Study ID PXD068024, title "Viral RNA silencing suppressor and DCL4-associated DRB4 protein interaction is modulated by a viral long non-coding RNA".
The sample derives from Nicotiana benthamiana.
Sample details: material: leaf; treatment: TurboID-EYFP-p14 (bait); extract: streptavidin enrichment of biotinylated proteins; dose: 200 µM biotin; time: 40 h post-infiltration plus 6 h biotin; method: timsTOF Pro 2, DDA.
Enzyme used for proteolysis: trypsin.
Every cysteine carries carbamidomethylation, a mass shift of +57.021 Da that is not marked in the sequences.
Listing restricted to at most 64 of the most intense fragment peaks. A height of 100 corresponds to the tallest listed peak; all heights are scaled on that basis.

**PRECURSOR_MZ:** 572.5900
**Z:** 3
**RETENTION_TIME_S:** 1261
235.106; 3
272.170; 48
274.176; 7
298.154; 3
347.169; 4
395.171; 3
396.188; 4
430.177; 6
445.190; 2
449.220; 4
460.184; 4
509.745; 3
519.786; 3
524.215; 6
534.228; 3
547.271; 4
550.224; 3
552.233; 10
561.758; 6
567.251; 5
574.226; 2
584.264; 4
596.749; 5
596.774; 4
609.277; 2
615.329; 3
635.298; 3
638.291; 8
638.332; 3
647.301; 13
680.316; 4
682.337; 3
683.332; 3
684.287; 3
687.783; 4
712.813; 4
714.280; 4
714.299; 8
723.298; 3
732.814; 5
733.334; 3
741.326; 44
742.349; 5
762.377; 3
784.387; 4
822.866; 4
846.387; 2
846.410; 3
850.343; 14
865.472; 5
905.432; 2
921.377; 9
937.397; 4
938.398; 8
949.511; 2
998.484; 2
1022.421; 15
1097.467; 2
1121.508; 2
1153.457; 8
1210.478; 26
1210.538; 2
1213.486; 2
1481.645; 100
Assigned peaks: 272.170 -> y2 +PR, 682.337 -> y6, 1121.508 -> y9 +FEY, 596.774 -> y10^2 +A, 647.301 -> y11^2 +T, 712.813 -> y12^2 +M, 1481.645 -> y13 +G, 741.326 -> y13^2, 822.866 -> y14^2 +Y, 235.106 -> b2 +AY, 524.215 -> b5 +GMT, 638.291 -> y11-18^2, 732.814 -> y13-17^2, 1153.457 -> b10-18, 1210.478 -> b11-18
Top candidate: AYGMTAFEYHGTDPR 0.99
Mods: none
Formula: C76H106N20O24S
Calculated mass: 1714.7410 Da
Matched intensity: 56%
Bonds covered: 8 of 14
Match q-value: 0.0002
Observed mass: 1714.748 Da
Residues the ladder does not order: F7-Y9, H10-D13, P14-R15